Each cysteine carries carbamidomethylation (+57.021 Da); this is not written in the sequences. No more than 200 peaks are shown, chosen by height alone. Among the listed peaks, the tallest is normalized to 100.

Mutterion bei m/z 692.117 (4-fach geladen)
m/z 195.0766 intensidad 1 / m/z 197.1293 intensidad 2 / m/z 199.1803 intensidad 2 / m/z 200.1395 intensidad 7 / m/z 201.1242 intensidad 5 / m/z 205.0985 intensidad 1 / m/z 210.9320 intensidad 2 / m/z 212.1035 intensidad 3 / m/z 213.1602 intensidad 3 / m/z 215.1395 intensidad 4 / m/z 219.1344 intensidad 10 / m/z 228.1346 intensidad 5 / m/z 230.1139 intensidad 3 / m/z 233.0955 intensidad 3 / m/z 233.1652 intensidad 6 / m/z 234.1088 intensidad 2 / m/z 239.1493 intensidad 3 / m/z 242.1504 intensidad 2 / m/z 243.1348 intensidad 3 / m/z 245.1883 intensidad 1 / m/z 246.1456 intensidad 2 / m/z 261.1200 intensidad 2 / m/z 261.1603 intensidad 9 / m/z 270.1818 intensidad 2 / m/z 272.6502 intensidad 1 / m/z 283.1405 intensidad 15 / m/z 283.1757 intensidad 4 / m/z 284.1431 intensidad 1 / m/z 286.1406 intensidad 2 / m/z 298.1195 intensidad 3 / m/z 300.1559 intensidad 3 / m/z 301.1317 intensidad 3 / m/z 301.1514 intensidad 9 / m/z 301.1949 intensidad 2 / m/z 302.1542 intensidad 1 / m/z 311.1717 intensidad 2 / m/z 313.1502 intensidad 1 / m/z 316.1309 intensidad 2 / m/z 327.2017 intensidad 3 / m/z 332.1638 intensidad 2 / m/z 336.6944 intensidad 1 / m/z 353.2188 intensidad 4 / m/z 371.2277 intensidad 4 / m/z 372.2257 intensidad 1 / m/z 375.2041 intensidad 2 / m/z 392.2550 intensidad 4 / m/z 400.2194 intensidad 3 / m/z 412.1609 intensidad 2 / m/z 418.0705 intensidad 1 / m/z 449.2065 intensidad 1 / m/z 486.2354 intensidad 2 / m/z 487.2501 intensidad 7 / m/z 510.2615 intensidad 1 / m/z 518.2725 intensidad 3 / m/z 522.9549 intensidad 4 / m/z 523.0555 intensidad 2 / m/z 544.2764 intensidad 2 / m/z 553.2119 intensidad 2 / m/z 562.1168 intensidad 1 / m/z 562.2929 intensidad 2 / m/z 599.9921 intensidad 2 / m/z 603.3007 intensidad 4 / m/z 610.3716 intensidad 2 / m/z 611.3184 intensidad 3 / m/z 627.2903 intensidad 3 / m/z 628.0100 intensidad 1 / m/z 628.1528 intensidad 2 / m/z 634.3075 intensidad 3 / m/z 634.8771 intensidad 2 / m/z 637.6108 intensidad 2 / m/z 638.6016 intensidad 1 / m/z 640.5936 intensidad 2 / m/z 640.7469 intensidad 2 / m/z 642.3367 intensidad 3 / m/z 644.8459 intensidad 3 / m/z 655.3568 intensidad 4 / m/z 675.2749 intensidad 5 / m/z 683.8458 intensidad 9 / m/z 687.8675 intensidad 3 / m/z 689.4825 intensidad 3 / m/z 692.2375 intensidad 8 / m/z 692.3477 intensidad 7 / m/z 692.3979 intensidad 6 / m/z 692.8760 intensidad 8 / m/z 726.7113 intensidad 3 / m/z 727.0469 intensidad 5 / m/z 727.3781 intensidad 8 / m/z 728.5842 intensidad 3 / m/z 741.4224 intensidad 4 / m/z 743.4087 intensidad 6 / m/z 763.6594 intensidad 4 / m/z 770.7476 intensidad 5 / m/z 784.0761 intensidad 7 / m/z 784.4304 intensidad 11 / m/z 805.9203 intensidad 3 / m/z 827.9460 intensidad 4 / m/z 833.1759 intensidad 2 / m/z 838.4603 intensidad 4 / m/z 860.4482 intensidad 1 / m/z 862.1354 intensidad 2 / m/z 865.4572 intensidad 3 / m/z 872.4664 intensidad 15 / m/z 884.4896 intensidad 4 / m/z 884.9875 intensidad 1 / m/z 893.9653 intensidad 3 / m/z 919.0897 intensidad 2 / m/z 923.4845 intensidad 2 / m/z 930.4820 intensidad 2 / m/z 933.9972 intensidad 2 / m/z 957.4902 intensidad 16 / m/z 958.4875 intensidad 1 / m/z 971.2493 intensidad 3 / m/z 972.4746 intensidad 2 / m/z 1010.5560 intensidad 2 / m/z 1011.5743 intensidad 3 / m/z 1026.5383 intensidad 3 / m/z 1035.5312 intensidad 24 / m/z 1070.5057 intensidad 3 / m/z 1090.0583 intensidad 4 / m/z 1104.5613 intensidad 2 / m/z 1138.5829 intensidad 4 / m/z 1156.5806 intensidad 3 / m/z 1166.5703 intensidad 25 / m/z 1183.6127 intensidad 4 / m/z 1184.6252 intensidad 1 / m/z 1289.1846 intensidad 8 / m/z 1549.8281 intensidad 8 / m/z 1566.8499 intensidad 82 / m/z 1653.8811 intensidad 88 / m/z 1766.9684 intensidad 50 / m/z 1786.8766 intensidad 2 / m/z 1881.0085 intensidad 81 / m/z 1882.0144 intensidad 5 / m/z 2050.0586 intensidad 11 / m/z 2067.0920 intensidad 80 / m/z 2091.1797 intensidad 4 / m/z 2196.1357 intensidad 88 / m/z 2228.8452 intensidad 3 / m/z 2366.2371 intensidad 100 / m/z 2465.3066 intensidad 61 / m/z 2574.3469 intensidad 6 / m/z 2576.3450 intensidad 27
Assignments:
| m/z | ion |
|---|---|
| 197.1293 | PV internal |
| 200.1395 | QV-28 internal |
| 201.1242 | LS internal |
| 212.1035 | TQ-18 internal |
| 215.1395 | IE-28 internal |
| 228.1346 | QV internal |
| 230.1139 | TQ internal |
| 243.1348 | IE internal |
| 261.1200 | y2 |
| 270.1818 | VGI internal |
| 283.1405 | b3-18 |
| 284.1431 | b3-18 13C |
| 298.1195 | EW-18 internal |
| 300.1559 | GIE internal |
| 301.1317 | WN internal |
| 301.1514 | b3 |
| 302.1542 | b3 13C |
| 316.1309 | EW internal |
| 327.2017 | TPK internal |
| 372.2257 | a4 |
| 400.2194 | b4 |
| 486.2354 | GIEW internal |
| 522.9549 | y13^3 |
| 603.3007 | y4 |
| 610.3716 | PVGRVT internal |
| 687.8675 | p-17^4 |
| 957.4902 | y7 |
| 958.4875 | y7 13C |
| 1090.0583 | y18-17^2 |
| 1183.6127 | y20^2 |
| 1549.8281 | y13-17 |
| 1566.8499 | y13 |
| 1653.8811 | y14 |
| 1766.9684 | y15 |
| 1881.0085 | y16 |
| 1882.0144 | y16 13C |
| 2050.0586 | y17-17 |
| 2067.0920 | y17 |
| 2196.1357 | y18 |
| 2366.2371 | y20 |
| 2465.3066 | y21 |
| 2576.3450 | y22-17 |
Proposed sequence: ATQVGIEWNLSPVGRVTPKEWRNQ (confidence 90%)
Modifications: none
Calculated monoisotopic mass: 2764.4409 Da
Share of listed intensity explained: 67%
Bonds covered: 11 of 23
Protein: Cytochrome c oxidase subunit 7B, mitochondrial (COX7B, P24311)
Organism: Homo sapiens
Neutral mass: 2764.439 Da
Order not shown by the fragments: A1-Q3, G5-I6, P12-T17, P18-E20, W21-R22, N23-Q24

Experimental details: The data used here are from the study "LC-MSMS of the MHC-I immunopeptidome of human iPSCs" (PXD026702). The sample is from Homo sapiens. Digestion enzyme: none used. Data acquired on Q Exactive HF.